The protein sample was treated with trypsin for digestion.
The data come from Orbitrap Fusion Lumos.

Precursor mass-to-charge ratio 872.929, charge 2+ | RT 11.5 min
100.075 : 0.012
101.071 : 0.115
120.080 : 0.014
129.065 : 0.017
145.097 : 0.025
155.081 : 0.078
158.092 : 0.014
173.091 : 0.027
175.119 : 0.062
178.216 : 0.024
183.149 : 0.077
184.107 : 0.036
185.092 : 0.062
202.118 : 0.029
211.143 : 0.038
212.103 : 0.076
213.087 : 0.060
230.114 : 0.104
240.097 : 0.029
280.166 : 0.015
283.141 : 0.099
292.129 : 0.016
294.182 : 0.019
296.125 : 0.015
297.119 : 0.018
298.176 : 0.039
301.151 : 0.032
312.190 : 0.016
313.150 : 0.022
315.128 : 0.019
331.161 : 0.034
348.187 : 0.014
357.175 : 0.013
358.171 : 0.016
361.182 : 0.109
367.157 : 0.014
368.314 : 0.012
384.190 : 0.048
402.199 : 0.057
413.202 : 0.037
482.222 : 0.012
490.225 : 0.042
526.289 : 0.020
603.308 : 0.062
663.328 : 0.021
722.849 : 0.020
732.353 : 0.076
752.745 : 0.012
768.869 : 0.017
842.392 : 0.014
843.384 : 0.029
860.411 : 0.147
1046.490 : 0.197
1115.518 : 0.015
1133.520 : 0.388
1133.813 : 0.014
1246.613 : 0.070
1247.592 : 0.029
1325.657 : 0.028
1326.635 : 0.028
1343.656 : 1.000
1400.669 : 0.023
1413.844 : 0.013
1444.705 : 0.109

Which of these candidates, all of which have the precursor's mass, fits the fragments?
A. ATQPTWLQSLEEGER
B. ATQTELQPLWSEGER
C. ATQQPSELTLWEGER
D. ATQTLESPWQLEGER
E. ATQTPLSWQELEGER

Answer: E

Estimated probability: 99%
Annotation: imm Q at 101.07, a2+ at 145.10, b2-H2O+ at 155.08, y1-NH3+ at 158.09, b2+ at 173.09, y1+ at 175.12, int PL-CO at 183.15, int TQ-CO at 202.12, int PL at 211.14, int TQ-H2O at 212.10, int TQ at 230.11, int PLS-H2O at 280.17, b3-H2O+ at 283.14, int TPL-H2O at 294.18, int PLS at 298.18, b3+ at 301.15, int TPL at 312.19, int TQT-H2O at 313.15, int TQT at 331.16, y3+ at 361.18, b4-H2O+ at 384.19, b4+ at 402.20, b5-NH3+ at 482.22, y4+ at 490.23, y5+ at 603.31, y11-H2O++ at 663.33, y12++ at 722.85, y6+ at 732.35, y7-H2O+ at 842.39, y7-NH3+ at 843.38, y7+ at 860.41, y8+ at 1046.49, y9-H2O+ at 1115.52, y9+ at 1133.52, y10+ at 1246.61, y11-H2O+ at 1325.66, y11-NH3+ at 1326.64, y11+ at 1343.66, y12+ at 1444.71